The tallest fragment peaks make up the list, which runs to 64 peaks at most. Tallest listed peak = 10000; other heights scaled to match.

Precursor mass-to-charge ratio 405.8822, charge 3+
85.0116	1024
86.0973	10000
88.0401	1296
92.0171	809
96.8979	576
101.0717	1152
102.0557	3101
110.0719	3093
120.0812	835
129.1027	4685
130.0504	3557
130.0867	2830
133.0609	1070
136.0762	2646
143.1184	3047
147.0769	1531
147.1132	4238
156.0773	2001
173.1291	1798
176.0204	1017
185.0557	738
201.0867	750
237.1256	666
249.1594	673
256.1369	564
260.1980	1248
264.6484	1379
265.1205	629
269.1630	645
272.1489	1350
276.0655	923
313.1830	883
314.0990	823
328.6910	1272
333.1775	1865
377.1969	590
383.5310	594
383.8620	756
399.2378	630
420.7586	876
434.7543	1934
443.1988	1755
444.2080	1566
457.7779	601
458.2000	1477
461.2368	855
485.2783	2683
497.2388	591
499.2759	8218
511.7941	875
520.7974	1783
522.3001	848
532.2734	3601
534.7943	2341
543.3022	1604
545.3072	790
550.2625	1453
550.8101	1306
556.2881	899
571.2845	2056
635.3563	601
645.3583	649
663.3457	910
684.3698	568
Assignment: DGERIIAQGEK
P(correct): 99%
Monoisotopic mass: 1214.6255 Da
Bonds covered: 9 of 10
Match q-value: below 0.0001
Measured neutral mass: 1214.625 Da
Residues whose order the peaks leave open: G9-E10
Fragment assignments: {"86.10": "L/I immonium", "88.04": "a1", "101.07": "Q immonium", "102.06": "E immonium", "129.10": "y1-H2O", "130.09": "y1-NH3", "147.11": "y1", "333.18": "y3", "399.24": "int(ERI)", "444.21": "y4-NH3", "457.78": "y8++", "458.20": "b4", "461.24": "y4", "522.30": "y9++", "532.27": "y5", "550.81": "y10++", "571.28": "b5", "645.36": "y6", "684.37": "b6"}

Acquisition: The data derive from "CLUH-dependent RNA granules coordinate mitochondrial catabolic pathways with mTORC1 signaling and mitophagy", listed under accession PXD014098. The sample was sourced from Mus musculus. Recorded for this sample: material: primary hepatocytes; genotype: liver-specific Cluh knockout. Digestion was done with trypsin. Fragment spectra were generated by HCD and measured on Q Exactive.